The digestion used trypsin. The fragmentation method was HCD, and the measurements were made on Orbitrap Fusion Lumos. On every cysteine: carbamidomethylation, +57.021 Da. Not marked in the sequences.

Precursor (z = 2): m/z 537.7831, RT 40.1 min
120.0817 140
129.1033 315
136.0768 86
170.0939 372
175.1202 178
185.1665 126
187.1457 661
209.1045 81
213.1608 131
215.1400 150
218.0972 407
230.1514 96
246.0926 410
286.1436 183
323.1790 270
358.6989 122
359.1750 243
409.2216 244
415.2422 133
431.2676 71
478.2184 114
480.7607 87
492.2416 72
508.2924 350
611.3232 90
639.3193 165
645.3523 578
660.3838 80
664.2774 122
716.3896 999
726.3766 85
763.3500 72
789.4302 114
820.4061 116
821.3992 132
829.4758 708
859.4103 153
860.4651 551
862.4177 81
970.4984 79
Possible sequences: {"NMLAHVAYR": 0.99}
PTMs: none
Molecular formula: C47H75N15O12S
Calculated mass: 1073.5440 Da
Precursor error: +7.1 ppm
Matched intensity: 53%
Backbone bonds with an ion: 7 of 8
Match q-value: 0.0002
Neutral mass: 1073.552 Da
Residues the ladder does not order: A7-Y8
Fragment ions: 175.12 (y1) | 409.22 (y3) | 508.29 (y4) | 645.35 (y5) | 323.18 (y5++) | 716.39 (y6) | 358.70 (y6++) | 829.48 (y7) | 415.24 (y7++) | 480.76 (y8++) | 246.09 (b2) | 359.18 (b3) | 218.10 (a2) | 209.10 (internal AH) | 136.08 (immonium Y)